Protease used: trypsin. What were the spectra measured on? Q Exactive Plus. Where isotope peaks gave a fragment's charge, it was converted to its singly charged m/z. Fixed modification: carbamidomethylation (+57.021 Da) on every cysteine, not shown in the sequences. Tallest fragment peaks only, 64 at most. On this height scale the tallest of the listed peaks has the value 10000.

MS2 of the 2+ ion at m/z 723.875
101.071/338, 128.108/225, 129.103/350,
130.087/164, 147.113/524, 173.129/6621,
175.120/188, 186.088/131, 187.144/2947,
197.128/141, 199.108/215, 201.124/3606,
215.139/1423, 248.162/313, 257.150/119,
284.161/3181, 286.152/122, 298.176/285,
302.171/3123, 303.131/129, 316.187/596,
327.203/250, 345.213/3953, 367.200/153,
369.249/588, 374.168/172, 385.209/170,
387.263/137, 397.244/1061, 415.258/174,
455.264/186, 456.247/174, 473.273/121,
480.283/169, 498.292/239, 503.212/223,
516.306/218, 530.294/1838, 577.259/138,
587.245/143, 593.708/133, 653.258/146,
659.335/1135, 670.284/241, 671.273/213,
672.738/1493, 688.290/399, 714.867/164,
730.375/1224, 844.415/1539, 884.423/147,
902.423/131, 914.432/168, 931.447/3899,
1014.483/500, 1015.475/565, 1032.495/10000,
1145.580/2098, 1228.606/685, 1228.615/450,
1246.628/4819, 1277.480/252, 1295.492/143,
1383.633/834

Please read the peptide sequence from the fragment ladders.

A precursor at m/z 723.875 with charge 2+ means a neutral mass of 1445.735 Da.

y-ion series, C-terminus onward, starting at 19.018 (water plus a proton):
y1 147.113: +128.095 = K
y2 248.162: +101.049 = T
y3 345.213: +97.051 = P
y4 473.273: +128.060 = Q
y5 530.294: +57.021 = G
y6 659.335: +129.041 = E
y7 730.375: +71.040 = A
y8 844.415: +114.040 = N
y9 931.447: +87.032 = S
y10 1032.495: +101.048 = T
y11 1145.580: +113.085 = L/I
y12 1246.628: +101.048 = T
Mass difference, last y ion to MH+: 200.11 = a gap that could be L/I + S, or T + V

b ladder, starting at 1.007 for a proton, read from the N-terminus:
b2 201.124: +200.117 = a gap that could be L/I + S, or T + V
b3 302.171: +101.047 = T
b4 415.258: +113.087 = L/I
b5 516.306: +101.048 = T

The steps fix <200.117>TLTSNAEGQPTK, where a mass stands for residues that they leave open. L is written for L/I.

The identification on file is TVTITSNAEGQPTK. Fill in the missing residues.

200.117 Da is TV, whose residues add up to 200.116.
Peptide mass: 1445.736 Da (calculated).

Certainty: 99%
What each peak is: 1032.50 [y10+]; 173.13 [a2+]; 1246.63 [y12+]; 345.21 [y3+]; 931.45 [y9+]; 201.12 [b2+]; 284.16 [b3-H2O+]; 302.17 [b3+]; 187.14 [internal TI-CO]; 1145.58 [y11+]; 530.29 [y5+]; 844.42 [y8+]; 215.14 [internal TI]; 730.38 [y7+]; 659.34 [y6+]; 397.24 [b4-H2O+]; 316.19 [internal TIT]; 1015.48 [y10-NH3+]; 147.11 [y1+]; 1014.48 [y10-H2O+]; 1228.62 [y12-H2O+]; 129.10 [y1-H2O+]; 101.07 [immonium Q]; 248.16 [y2+]; 298.18 [internal TIT-H2O]; 327.20 [y3-H2O+]; 498.29 [b5-H2O+]; 516.31 [b5+]; 199.11 [internal PT]; 455.26 [y4-H2O+]; 456.25 [y4-NH3+]; 415.26 [b4+]; 374.17 [internal TSNA]; 130.09 [y1-NH3+]; 714.87 [prec-H2O++]; 197.13 [internal TI-H2O]; 387.26 [a4+]; 186.09 [internal NA]; 303.13 [internal TSN]; 473.27 [y4+]